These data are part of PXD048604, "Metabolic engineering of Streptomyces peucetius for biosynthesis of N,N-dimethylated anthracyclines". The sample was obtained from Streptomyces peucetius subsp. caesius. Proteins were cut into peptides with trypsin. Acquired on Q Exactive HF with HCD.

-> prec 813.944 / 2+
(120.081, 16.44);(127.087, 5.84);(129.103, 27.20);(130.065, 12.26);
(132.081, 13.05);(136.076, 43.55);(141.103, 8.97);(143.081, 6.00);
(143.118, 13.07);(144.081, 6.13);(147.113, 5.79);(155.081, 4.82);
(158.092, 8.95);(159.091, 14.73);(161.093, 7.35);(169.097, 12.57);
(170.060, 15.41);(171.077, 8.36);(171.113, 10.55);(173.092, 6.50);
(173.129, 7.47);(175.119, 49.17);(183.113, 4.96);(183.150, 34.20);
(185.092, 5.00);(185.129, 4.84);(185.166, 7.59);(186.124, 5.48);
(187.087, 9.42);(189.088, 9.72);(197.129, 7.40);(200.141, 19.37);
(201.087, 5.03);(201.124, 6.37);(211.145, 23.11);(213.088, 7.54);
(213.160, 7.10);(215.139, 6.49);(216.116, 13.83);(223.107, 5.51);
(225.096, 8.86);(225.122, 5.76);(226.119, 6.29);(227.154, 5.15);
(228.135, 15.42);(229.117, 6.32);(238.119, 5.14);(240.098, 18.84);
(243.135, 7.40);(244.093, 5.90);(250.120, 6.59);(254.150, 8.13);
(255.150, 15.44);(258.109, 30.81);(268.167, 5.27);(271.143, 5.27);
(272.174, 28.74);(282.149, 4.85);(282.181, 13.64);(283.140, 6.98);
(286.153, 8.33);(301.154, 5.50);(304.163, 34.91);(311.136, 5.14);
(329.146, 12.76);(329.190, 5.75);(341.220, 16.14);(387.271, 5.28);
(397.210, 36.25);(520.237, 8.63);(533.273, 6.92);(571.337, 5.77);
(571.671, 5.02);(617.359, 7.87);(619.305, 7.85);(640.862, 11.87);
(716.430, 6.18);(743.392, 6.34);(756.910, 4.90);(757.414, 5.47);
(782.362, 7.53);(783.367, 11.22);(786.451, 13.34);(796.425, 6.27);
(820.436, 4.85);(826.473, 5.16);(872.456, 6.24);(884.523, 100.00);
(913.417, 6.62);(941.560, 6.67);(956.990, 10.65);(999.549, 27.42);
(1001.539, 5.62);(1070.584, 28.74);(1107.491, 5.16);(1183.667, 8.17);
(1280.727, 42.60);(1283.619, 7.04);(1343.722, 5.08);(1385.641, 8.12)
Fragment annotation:
y1 +R 175.119
y3 +VL 387.271
y5 +TE 617.359
y6 +V 716.430
y8 +PA 884.523
y9 +D 999.549
y10 +A 1070.584
y11 +L 1183.667
y12 +P 1280.727
y12²⁺ 640.862
b2 +TS 189.088
y1-NH3 158.092
b2-H2O 171.077
b3-H2O 258.109
b4-H2O 329.146
a2 161.093
int PAV 268.167
int APL 282.181
int PLAD 397.210
Ranked matches: {"TSSAPLADPAVTEVLR": "99%"}
Mods: none | Molecular formula: C70H119N19O25 | Matched intensity: 34% | Cleavages seen: 10 of 15 | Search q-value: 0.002 | Residues the ladder does not order: T1-S2, S3-A4, P9-A10, T12-E13, V14-L15